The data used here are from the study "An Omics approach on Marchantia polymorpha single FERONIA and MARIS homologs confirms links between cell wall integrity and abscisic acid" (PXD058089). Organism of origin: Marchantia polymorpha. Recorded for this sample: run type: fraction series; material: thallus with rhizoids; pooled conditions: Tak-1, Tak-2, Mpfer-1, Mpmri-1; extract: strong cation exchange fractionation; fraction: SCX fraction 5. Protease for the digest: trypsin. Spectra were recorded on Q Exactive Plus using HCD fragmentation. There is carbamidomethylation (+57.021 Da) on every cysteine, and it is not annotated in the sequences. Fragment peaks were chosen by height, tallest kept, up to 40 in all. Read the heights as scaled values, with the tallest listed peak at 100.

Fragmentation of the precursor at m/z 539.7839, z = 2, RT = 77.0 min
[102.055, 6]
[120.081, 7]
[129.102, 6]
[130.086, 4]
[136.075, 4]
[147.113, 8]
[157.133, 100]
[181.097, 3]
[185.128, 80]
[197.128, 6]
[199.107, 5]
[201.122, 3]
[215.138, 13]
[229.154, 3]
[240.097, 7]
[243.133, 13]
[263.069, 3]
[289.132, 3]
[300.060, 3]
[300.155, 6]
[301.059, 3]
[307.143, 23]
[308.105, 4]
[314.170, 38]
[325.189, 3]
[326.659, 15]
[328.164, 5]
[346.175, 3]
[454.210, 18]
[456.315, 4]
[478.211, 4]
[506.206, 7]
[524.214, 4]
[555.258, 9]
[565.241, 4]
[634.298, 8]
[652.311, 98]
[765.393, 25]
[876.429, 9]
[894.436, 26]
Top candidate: ALELPTFCK 0.99
PTMs: only the fixed ones
Monoisotopic mass: 1077.5529 Da
Precursor error: +0.4 ppm
Intensity explained: 90%
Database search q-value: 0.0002
Source protein: Bifunctional inhibitor/plant lipid transfer protein/seed storage helical domain-containing protein (AXG93_2637s1090, A0A176VFA5)
Protein positions: 178-186
Protein's organism: Marchantia polymorpha
Matched peaks: y1 147.113; y2 307.143; y3 454.210; y4 555.258; y5 652.311; y5^2+ 326.659; y6 765.393; y7 894.436; b2 185.128; b3 314.170; y1-H2O 129.102; y1-NH3 130.086; y2-H2O 289.132; y5-H2O 634.298; y7-H2O 876.429; a2 157.133; int PT-H2O 181.097; int PT 199.107; int LE-CO 215.138; int LE 243.133; int FC 308.105; int PTF-H2O 328.164; int PTF 346.175; int PTFC 506.206; immonium E 102.055; immonium F 120.081